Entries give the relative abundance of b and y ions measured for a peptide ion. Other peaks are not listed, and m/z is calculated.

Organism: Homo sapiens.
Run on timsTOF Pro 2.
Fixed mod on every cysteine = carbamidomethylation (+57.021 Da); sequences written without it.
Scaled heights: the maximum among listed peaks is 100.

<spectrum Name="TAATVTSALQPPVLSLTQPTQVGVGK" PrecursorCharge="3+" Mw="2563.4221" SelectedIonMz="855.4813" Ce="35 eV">
<Mz>360.224 545.293 688.399 703.362 785.452 810.970 944.505 1014.558 1061.099</Mz>
<RelativeIntensity>50 85 81 54 63 75 45 72 100</RelativeIntensity>
<annotation>"y4" "b6" "y7" "b8" "y8" "y16²⁺" "b10" "y10" "y21²⁺"</annotation>
</spectrum>

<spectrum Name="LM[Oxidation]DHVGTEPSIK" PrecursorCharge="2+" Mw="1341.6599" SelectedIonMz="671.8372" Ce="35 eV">
<Mz>513.213 612.281 669.302 731.393 830.462 899.393 967.521</Mz>
<RelativeIntensity>67 100 34 62 62 34 47</RelativeIntensity>
<annotation>"b4" "b5" "b6" "y7" "y8" "b8" "y9"</annotation>
</spectrum>

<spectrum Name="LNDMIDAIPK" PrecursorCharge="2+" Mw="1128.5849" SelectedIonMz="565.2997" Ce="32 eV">
<Mz>343.161 357.250 428.287 474.202 656.398 773.350 787.438 902.465 1016.508</Mz>
<RelativeIntensity>7 21 100 95 13 7 81 25 52</RelativeIntensity>
<annotation>"b3" "y3" "y4" "b4" "y6" "b7" "y7" "y8" "y9"</annotation>
</spectrum>

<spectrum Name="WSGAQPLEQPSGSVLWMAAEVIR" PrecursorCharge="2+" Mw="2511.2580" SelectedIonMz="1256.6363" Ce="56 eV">
<Mz>288.203 402.177 530.236 587.351 658.388 740.373 789.429 869.415 997.474 1088.592 1187.661</Mz>
<RelativeIntensity>59 89 69 41 100 37 73 95 93 45 54</RelativeIntensity>
<annotation>"y2" "b4" "b5" "y5" "y6" "b7" "y7" "b8" "b9" "y9" "y10"</annotation>
</spectrum>

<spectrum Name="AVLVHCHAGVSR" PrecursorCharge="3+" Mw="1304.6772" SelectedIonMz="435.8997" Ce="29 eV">
<Mz>393.687 418.241 462.217 473.240 489.278 511.751 566.290 568.293 626.337 786.368 923.426 1022.495 1135.579</Mz>
<RelativeIntensity>44 44 44 66 43 39 46 34 42 100 30 19 32</RelativeIntensity>
<annotation>"y7²⁺" "y4" "y8²⁺" "b9²⁺" "y5" "y9²⁺" "b11²⁺" "y10²⁺" "y6" "y7" "y8" "y9" "y10"</annotation>
</spectrum>

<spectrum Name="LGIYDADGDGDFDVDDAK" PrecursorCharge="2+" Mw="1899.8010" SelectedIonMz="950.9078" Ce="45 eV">
<Mz>284.197 333.177 447.260 448.204 547.272 562.287 633.324 662.299 748.351 805.373 809.368 920.400 924.395 977.421 981.416 1092.448 1096.443 1153.464 1268.491 1339.528 1354.543 1453.612 1454.555 1617.619 1683.666</Mz>
<RelativeIntensity>86 42 74 93 82 54 72 48 62 33 76 68 34 25 65 50 100 77 57 34 52 43 6 68 39</RelativeIntensity>
<annotation>"b3" "y3" "b4" "y4" "y5" "b5" "b6" "y6" "b7" "b8" "y7" "b9" "y8" "b10" "y9" "b11" "y10" "y11" "y12" "y13" "b13" "b14" "y14" "y15" "b16"</annotation>
</spectrum>

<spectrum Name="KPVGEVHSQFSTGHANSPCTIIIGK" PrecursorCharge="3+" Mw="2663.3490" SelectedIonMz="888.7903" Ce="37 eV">
<Mz>317.218 430.302 649.330 988.550 1010.968 1061.492 1118.034 1142.063 1173.630 1174.576 1220.108</Mz>
<RelativeIntensity>100 38 46 12 25 41 43 44 44 32 55</RelativeIntensity>
<annotation>"y3" "y4" "b12²⁺" "y9" "b19²⁺" "b20²⁺" "b21²⁺" "y21²⁺" "y11" "b22²⁺" "y23²⁺"</annotation>
</spectrum>

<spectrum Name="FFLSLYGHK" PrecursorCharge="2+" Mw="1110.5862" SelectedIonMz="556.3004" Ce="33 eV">
<Mz>284.172 341.193 504.257 617.341 704.373 817.457 964.525</Mz>
<RelativeIntensity>51 37 41 32 84 100 17</RelativeIntensity>
<annotation>"y2" "y3" "y4" "y5" "y6" "y7" "y8"</annotation>
</spectrum>

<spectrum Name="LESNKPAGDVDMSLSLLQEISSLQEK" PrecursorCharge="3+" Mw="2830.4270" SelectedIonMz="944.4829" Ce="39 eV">
<Mz>276.155 330.166 404.214 444.209 517.298 531.277 563.772 572.304 587.819 604.330 629.293 644.361 672.809 691.362 729.351 740.394 772.867 797.415 804.446 829.409 885.951 933.489 949.980 1011.511 1014.501 1046.528 1061.547 1071.043 1114.559 1174.631 1214.617 1257.578 1278.647 1287.715 1295.157 1343.168 1344.610 1359.679 1374.747 1487.832 1544.726</Mz>
<RelativeIntensity>36 32 14 18 39 27 46 9 32 63 25 56 37 44 30 9 33 24 52 27 18 100 18 17 16 5 86 21 16 21 23 22 13 12 18 22 38 28 18 13 27</RelativeIntensity>
<annotation>"y2" "b3" "y3" "b4" "y4" "y9²⁺" "b11²⁺" "b5" "y10²⁺" "y5" "b12²⁺" "y11²⁺" "b13²⁺" "y6" "b14²⁺" "b7" "b15²⁺" "b8" "y7" "b16²⁺" "b17²⁺" "y8" "b18²⁺" "b10" "b19²⁺" "y19²⁺" "y9" "b20²⁺" "b21²⁺" "y10" "b23²⁺" "b12" "b24²⁺" "y11" "y24²⁺" "b25²⁺" "b13" "y25²⁺" "y12" "y13" "b15"</annotation>
</spectrum>

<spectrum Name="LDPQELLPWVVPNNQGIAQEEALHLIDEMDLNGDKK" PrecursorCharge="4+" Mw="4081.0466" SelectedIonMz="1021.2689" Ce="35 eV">
<Mz>696.356 789.410 809.440 906.493 1049.510 1092.572 1170.081 1191.641 1290.709</Mz>
<RelativeIntensity>100 54 43 65 56 7 65 53 41</RelativeIntensity>
<annotation>"b6" "y7" "b7" "b8" "y18²⁺" "b9" "y21²⁺" "b10" "b11"</annotation>
</spectrum>

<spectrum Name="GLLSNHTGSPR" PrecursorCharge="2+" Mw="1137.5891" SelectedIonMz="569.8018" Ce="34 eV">
<Mz>272.172 284.197 359.204 416.225 517.273 622.331 654.332 768.375 780.400 855.407 968.491</Mz>
<RelativeIntensity>47 32 34 38 50 17 28 64 20 100 44</RelativeIntensity>
<annotation>"y2" "b3" "y3" "y4" "y5" "b6" "y6" "y7" "b8" "y8" "y9"</annotation>
</spectrum>

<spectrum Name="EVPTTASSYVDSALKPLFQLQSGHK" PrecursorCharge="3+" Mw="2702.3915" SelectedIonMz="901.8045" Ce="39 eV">
<Mz>229.118 528.266 556.284 599.304 669.368 698.409 797.426 834.957 944.495 966.023 1009.539 1035.499 1053.055 1088.573 1138.594 1139.097 1154.632 1189.621 1238.148</Mz>
<RelativeIntensity>63 36 61 23 47 78 30 15 43 53 100 40 39 74 14 69 38 83 81</RelativeIntensity>
<annotation>"b2" "b5" "y5" "b6" "y6" "y12²⁺" "y7" "y15²⁺" "y8" "y17²⁺" "y18²⁺" "b10" "y19²⁺" "y20²⁺" "b21²⁺" "y21²⁺" "y10" "y22²⁺" "y23²⁺"</annotation>
</spectrum>